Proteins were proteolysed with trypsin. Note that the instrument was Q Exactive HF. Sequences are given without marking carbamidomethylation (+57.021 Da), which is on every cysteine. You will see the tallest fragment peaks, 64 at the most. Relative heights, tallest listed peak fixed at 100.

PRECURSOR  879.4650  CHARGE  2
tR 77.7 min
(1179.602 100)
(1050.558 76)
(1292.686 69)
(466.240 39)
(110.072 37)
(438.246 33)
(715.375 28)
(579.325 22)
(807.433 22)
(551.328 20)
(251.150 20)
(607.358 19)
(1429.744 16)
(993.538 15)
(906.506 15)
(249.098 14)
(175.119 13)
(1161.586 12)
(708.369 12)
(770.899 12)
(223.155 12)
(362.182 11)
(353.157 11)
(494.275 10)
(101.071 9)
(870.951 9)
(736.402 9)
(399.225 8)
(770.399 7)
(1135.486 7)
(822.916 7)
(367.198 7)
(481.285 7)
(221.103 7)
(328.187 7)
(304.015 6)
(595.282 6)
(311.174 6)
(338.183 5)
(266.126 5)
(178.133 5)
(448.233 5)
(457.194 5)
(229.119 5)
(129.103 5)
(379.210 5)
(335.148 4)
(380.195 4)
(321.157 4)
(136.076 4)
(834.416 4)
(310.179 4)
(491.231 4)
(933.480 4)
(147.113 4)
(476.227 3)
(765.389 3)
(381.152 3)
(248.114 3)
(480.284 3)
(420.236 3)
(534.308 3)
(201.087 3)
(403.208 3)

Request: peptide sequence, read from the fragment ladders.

The precursor ion at m/z 879.4650 carries charge 2+, so its neutral mass is 1756.915 Da.

From the C-terminus, the y series, with water plus one proton (19.018) as its origin:
y1 175.119: +156.101 = R
y2 338.183: +163.064 = Y
y? 494.275: +156.092 = a gap consistent with R, or G + V
y? 607.358: +113.083 = L/I
y? 736.402: +129.044 = E
y? 807.433: +71.031 = A
y? 906.506: +99.073 = V
y? 993.538: +87.032 = S
y? 1050.558: +57.020 = G
y? 1179.602: +129.044 = E
y? 1292.686: +113.084 = L/I
y? 1429.744: +137.058 = H
Taking the last y ion from MH+ leaves 328.18 = unidentified residues

b ladder, read from the N-terminal end, beginning with a proton (1.007):
b? 466.240: +465.233 = unidentified residues
b? 579.325: +113.085 = L/I
b? 708.369: +129.044 = E
b? 765.389: +57.020 = G

Together the steps give [328.18]HLEGSVAEL[156.092]YR, with each open stretch written as its mass. Each L may be isoleucine.

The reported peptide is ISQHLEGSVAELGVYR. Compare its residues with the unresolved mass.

ISQ accounts for the 328.18 gap (calc. 328.175).
GV accounts for the 156.092 gap (calc. 156.090).
Peptide mass: 1756.911 Da (calculated).

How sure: 99%
Peaks accounted for: 1179.60 -> y11, 1050.56 -> y10, 1292.69 -> y12, 466.24 -> b4, 110.07 -> imm H, 438.25 -> a4, 715.38 -> y13(2+), 579.33 -> b5, 807.43 -> y7, 551.33 -> a5, 251.15 -> internal-HL, 607.36 -> y5, 1429.74 -> y13, 993.54 -> y9, 906.51 -> y8, 175.12 -> y1, 1161.59 -> y11-18, 708.37 -> b6, 770.90 -> y14-17(2+), 223.16 -> internal-HL-28, 362.18 -> internal-HLE-18, 353.16 -> internal-SQH, 494.28 -> y4, 101.07 -> imm Q, 870.95 -> precursor-17(2+), 736.40 -> y6, 399.23 -> internal-ELGV, 770.40 -> y14-18(2+), 822.92 -> y15(2+), 311.17 -> b3-18, 338.18 -> y2, 266.13 -> internal-QH, 448.23 -> b4-18, 379.21 -> internal-QHL, 335.15 -> internal-SQH-18, 380.20 -> internal-HLE, 321.16 -> y2-17, 136.08 -> imm Y, 834.42 -> b8-18, 933.48 -> b9-18, 765.39 -> b7, 201.09 -> internal-AE